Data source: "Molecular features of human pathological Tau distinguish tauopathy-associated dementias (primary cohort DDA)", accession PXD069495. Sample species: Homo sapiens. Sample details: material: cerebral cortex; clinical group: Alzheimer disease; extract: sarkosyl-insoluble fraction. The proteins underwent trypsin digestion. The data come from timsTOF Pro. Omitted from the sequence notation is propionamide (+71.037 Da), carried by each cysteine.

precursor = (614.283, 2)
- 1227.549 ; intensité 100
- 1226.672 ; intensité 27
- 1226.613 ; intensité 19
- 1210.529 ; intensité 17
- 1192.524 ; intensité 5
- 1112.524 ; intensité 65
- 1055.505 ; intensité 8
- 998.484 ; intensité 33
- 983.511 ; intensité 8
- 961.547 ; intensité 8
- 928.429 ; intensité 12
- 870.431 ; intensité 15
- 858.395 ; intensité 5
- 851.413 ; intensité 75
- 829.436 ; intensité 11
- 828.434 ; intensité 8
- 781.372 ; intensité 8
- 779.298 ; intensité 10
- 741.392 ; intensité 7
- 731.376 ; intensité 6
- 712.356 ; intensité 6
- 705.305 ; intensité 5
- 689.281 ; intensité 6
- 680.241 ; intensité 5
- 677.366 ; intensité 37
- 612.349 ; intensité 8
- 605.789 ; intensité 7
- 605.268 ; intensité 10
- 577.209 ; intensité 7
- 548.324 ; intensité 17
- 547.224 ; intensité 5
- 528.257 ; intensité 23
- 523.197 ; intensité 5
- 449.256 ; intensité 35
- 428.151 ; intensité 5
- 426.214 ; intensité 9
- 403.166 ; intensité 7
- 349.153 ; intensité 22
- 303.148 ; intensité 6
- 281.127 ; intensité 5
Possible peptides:
  DGGFCEVCKK - 99%
Molecular formula: C51H82N14O17S2 | Calculated monoisotopic mass: 1226.5424 Da | Intensity explained: 64% | Protein match: Prosaposin (PSAP, P07602) | Residues: 405-414 | Taxon: Homo sapiens | Precursor neutral mass: 1226.551 Da
Identified fragments: 449.256 y3 | 548.324 y4 | 677.366 y5 | 851.413 y6 | 426.214 y6++ | 998.484 y7 | 1055.505 y8 | 528.257 y8++ | 1112.524 y9 | 680.241 b6 | 779.298 b7 | 1227.549 precursor | 303.148 int(CK) | 403.166 int(CEV) | 577.209 int(CEVC)